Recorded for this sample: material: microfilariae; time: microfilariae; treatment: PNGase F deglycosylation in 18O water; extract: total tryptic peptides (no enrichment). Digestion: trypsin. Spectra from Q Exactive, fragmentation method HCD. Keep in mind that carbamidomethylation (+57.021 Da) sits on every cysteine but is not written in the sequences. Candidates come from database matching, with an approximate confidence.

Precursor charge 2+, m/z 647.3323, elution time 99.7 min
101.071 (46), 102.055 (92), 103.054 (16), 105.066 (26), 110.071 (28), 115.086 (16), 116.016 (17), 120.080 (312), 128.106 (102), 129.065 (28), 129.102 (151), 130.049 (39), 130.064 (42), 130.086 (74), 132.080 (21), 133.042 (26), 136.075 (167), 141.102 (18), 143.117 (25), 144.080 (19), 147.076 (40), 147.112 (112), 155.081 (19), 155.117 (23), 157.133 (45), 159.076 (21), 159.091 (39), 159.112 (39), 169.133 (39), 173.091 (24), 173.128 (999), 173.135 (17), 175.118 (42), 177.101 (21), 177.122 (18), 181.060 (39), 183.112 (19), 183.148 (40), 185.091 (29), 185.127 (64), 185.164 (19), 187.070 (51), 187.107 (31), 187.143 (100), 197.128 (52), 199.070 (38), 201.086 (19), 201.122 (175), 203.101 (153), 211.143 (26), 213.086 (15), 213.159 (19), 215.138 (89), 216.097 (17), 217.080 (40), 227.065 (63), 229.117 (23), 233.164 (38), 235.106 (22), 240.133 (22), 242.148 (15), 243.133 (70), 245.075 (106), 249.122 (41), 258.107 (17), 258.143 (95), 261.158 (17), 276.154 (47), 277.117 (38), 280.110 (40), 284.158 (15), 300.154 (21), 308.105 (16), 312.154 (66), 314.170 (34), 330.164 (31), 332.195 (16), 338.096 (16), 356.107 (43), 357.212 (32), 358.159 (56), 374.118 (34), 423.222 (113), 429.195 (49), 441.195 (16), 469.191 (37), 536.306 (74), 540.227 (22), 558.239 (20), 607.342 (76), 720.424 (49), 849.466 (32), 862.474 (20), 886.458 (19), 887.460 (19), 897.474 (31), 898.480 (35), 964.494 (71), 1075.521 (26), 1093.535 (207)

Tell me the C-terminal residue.
Lysine (K)

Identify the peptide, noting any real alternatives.
SIEDELALFEK
Chance of being right: 0.99

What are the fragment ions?
102.055: imm. E; 120.080: imm. F; 129.102: y1-H2O; 130.086: y1-NH3; 147.112: y1; 157.133: internal LA-CO; 173.128: a2; 183.112: b2-H2O; 185.127: internal LA; 201.122: b2; 215.138: internal IE-CO; 217.080: internal ED-CO; 227.065: internal ED-H2O; 233.164: internal LF-CO; 243.133: internal IE; 245.075: internal ED; 249.122: internal FE-CO; 258.143: y2-H2O; 261.158: internal LF; 276.154: y2; 277.117: internal FE; 312.154: b3-H2O; 314.170: internal ELA; 330.164: b3; 332.195: internal ALF; 356.107: internal EDE-H2O; 358.159: internal IED; 374.118: internal EDE; 423.222: y3; 429.195: internal DELA; 536.306: y4; 607.342: y5; 720.424: y6; 849.466: y7; 964.494: y8; 1075.521: y9-H2O; 1093.535: y9